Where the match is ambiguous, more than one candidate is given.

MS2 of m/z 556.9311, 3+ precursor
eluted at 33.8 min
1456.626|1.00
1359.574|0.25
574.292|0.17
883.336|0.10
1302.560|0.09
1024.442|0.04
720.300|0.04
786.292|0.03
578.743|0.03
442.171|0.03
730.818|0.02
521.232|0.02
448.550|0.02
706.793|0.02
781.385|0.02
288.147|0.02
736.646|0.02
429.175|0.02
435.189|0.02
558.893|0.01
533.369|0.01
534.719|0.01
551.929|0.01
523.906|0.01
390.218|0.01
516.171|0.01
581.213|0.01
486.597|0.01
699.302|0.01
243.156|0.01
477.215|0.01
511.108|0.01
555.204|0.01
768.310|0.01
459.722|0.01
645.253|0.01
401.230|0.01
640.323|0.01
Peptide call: VIPGFMAQGGDPSGTGR and a sodium ion in place of a proton (+21.982 Da), position not fixed by the fragments - low, 40%; none of these - low, 60%
Annotation:
477.215: y10^2
523.906: y16^3
574.292: y6
720.300: y15-NH3^2
768.310: y8
1024.442: y11
1302.560: y13
1359.574: y14
1456.626: y15

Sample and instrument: Species sampled: Caulobacter vibrioides NA1000. Experimental condition: strain: NA1000; medium: PYE. Enzymatic digestion was performed using trypsin. For these measurements the instrument was timsTOF Pro.